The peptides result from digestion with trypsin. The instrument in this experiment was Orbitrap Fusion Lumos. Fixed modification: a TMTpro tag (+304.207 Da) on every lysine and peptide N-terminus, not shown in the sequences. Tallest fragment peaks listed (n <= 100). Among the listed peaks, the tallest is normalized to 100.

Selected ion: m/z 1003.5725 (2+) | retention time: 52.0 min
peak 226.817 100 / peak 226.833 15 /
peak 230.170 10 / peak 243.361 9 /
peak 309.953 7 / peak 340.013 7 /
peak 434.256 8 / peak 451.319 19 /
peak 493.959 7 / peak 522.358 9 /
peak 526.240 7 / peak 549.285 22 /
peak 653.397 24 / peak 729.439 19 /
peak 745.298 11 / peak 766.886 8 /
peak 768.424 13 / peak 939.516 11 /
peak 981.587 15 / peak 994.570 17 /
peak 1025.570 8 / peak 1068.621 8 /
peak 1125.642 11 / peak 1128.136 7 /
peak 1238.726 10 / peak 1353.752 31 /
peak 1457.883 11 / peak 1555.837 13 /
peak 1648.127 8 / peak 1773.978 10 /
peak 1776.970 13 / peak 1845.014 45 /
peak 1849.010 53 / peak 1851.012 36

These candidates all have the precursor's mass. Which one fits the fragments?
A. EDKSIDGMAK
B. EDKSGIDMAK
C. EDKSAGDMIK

Option B. b and y ions matched: 12 for A, 15 for B and 9 for C.

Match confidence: 99%
What each peak is: y1 (451.319); y2 (522.358); y3 (653.397); y4 (768.424); y7 (1025.570); y8 (1457.883); y8++ (729.439); b1 (434.256); b2 (549.285); b3 (981.587); b4 (1068.621); b5 (1125.642); b6 (1238.726); b7 (1353.752); b9 (1555.837); prec-H2O++ (994.570)